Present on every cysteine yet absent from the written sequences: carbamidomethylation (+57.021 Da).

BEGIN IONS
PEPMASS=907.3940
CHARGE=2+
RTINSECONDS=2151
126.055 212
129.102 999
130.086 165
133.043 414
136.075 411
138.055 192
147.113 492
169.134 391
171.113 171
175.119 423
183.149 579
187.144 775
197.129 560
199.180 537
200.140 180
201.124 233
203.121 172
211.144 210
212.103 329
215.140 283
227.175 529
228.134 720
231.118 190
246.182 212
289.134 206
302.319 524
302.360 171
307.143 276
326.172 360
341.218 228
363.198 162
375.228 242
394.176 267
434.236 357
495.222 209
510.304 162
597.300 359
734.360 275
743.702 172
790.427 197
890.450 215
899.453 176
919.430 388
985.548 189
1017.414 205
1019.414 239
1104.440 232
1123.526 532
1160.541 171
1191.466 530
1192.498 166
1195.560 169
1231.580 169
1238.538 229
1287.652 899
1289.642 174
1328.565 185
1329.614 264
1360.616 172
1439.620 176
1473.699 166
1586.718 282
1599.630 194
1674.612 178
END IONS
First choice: TIDCDSCNCLSIEVK 0.90
Mods: only the fixed ones; Formula: C71H120N20O29S3; Matched intensity: 22%; Bonds covered: 4 of 14
Labelled peaks: y1-H2O 129.102, y1-NH3 130.086, immonium C(cam) 133.043, y1 147.113, a2 187.144, b2-H2O 197.129, b2 215.140, y2 246.182, y3 375.228, y13 1599.630
Probable second peptide in the scan: ILFSNDGFGQHYATSR [z=2] - y1 175.119, b2 227.175, y3 363.198, y4 434.236, y5 597.300, y6 734.360, y10 1123.526

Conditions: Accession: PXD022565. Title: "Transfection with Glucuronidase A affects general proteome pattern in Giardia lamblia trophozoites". The sample was prepared from Giardia duodenalis assemblage B. Conditions of this sample: strain: WBC6; material: trophozoites; genotype: wild type (untransfected); medium: modified TYI-S-33. For digestion, trypsin was used. Fragmentation was carried out by HCD, with Q Exactive HF as the instrument.